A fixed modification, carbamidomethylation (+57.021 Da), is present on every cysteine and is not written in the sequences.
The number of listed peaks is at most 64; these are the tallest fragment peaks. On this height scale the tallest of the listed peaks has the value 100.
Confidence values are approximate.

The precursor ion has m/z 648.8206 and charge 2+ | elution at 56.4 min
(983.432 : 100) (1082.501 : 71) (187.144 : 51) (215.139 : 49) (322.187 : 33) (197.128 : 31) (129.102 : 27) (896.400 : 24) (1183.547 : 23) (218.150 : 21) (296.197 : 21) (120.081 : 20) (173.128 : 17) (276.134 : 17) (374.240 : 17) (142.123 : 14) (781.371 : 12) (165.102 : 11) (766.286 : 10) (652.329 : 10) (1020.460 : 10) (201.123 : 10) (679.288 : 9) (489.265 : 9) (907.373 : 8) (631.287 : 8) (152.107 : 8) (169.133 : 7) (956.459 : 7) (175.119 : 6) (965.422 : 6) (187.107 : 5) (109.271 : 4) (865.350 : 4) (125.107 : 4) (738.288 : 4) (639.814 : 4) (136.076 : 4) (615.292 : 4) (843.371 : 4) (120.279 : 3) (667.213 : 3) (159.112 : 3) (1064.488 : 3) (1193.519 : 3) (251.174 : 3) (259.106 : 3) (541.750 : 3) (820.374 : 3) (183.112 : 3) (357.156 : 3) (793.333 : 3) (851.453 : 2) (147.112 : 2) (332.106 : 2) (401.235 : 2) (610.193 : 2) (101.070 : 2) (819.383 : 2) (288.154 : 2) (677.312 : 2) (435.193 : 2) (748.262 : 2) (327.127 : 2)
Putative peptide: LTVSDEYN[+0.9840]GVKA, confident
Chemical formula: C56H89N13O22
Calculated mass: 1295.6245 Da
Precursor mass error: +1.6 ppm
Explained intensity: 63%
Bond coverage: 9 of 11
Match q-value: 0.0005
Organism: Bacteroides intestinalis
Precursor neutral mass: 1295.627 Da
Stretches of unproven order: G9-V10, K11-A12
Fragment annotation: {"983.43": "y9", "1082.50": "y10", "187.14": "a2", "215.14": "b2", "197.13": "b2-H2O", "896.40": "y8", "1183.55": "y11", "218.15": "y2", "296.20": "b3-H2O", "374.24": "y4", "781.37": "y7", "652.33": "y6", "201.12": "y2-NH3", "489.27": "y5", "965.42": "y9-H2O", "187.11": "int VS", "639.81": "prec-H2O++", "136.08": "imm Y", "159.11": "int VS-CO", "1064.49": "y10-H2O", "541.75": "y10++", "332.11": "int SDE", "401.24": "b4", "288.15": "int TVS"}

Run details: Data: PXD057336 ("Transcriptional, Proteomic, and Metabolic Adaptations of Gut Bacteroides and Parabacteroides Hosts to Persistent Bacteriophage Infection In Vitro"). The proteins had been digested by trypsin. Recorded with HCD fragmentation (instrument: Orbitrap Exploris 480).